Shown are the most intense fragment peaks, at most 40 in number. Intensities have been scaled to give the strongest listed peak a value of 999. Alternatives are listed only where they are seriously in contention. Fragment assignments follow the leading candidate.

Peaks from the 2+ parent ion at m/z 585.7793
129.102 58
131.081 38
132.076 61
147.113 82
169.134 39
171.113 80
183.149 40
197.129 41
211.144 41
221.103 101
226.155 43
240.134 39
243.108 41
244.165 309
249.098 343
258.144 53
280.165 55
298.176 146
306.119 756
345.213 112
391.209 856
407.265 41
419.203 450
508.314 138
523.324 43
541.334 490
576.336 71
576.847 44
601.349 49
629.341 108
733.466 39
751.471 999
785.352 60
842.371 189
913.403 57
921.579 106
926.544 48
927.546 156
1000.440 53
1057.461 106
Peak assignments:
- 129.102: y1-H2O
- 147.113: y1
- 171.113: b2
- 240.134: b3-H2O
- 258.144: b3
- 785.352: y7
- 842.371: y8
- 913.403: y9
- 1000.440: y10
- 1057.461: y11
Leading candidate: LGSAGGTDFSMK
Confidence in the match: probable
Other candidates: n/a
Elemental formula: C49H79N13O18S | Theoretical neutral mass: 1169.5387 Da | Error: +4.6 ppm | Explained intensity: 12% | Bond coverage: 6 of 11 | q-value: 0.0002 | Precursor neutral mass: 1169.544 Da

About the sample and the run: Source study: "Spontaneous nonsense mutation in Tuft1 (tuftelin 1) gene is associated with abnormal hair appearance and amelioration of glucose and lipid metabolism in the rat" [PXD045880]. The specimen is from Rattus norvegicus. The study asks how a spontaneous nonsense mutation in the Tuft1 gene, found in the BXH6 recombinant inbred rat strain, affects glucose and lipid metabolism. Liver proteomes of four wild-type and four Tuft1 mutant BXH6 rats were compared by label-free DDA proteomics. Sample conditions: strain: BXH6 recombinant inbred; material: liver; genotype: wild type. Proteins were proteolysed with trypsin. Instrument and fragmentation method: Orbitrap Exploris 480, HCD.